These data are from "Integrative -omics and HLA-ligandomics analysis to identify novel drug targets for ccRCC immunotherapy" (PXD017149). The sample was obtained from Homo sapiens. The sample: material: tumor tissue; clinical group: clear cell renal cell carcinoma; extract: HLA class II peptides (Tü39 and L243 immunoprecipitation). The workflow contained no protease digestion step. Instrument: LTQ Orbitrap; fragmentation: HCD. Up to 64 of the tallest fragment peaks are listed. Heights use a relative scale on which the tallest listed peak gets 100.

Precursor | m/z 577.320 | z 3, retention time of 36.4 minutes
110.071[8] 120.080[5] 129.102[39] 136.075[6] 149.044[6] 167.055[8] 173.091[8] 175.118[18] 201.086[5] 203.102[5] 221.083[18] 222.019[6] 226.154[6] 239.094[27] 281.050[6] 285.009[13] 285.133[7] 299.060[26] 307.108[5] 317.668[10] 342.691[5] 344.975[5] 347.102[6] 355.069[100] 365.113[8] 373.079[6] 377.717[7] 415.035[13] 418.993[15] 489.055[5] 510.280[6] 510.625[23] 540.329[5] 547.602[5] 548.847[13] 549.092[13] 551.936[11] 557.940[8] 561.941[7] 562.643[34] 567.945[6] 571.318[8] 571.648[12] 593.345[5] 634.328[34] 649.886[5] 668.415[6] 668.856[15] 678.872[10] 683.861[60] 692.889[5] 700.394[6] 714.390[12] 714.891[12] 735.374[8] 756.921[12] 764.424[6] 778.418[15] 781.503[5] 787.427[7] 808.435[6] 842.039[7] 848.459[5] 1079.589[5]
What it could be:
1) AEQLRRQLTPYAQR - 99%
Mods: none
Calculated monoisotopic mass: 1728.9383 Da
Intensity explained: 27%
Backbone bonds with an ion: 8 of 13
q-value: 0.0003
Protein match: Apolipoprotein A-IV (APOA4, P06727)
Organism: Homo sapiens
Measured neutral mass: 1728.938 Da
Order not shown by the fragments: A1-E2, Q3-R6, P10-Y11
Assigned peaks: {"136.075": "imm Y", "173.091": "a2", "175.118": "y1", "201.086": "b2", "317.668": "y5++", "377.717": "b6++", "510.625": "y12+++", "571.318": "precursor-H2O+++", "571.648": "precursor-NH3+++", "634.328": "y5", "678.872": "b11++", "692.889": "y11-NH3++", "714.390": "b12++", "714.891": "b12++ isotope", "735.374": "y6", "756.921": "y12-NH3++", "778.418": "b13++", "848.459": "y7", "1079.589": "b9-NH3"}